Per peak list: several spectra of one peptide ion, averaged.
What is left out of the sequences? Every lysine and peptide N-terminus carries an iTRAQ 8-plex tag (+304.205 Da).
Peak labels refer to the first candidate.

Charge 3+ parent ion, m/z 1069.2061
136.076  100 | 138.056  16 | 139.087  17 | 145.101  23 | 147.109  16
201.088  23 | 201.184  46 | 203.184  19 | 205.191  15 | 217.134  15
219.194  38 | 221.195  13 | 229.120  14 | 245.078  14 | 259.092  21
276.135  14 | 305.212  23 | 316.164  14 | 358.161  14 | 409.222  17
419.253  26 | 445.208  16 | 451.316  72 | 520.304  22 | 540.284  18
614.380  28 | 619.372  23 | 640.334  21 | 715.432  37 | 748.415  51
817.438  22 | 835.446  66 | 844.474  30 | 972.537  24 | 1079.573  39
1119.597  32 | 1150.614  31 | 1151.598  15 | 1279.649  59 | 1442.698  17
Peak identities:
y1 451.316
y2 614.380
y3 715.432
y4 844.474
y5 972.537
y6 1119.597
b1 419.253
b2 520.304
b3 619.372
b4 748.415
b5 835.446
b7 1079.573
b8 1150.614
b9 1279.649
b10 1442.698
b5-H2O 817.438
internal AE 201.088
internal VE 229.120
internal DE 245.078
internal FQ 276.135
internal PFA 316.164
internal LDE 358.161
internal PFAE 445.208
immonium Y 136.076
whole tag 305.212
First choice: NTVESPFAEYSSLDELFQETYK
Reliability: very high
Modified residues: only the fixed ones | Chemical formula: C131[13C]14H217N31[15N]2O48 | Share of listed intensity explained: 72% | Cleavages seen: 15 of 21 | Protein match: Bacterial non-heme ferritin (ftnA, P0A998) | Location: 71-92 | Organism: Escherichia coli | Residues whose order the peaks leave open: P6-F7, S11-L16

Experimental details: Derived from Escherichia coli. The technique used to fragment the peptides was HCD.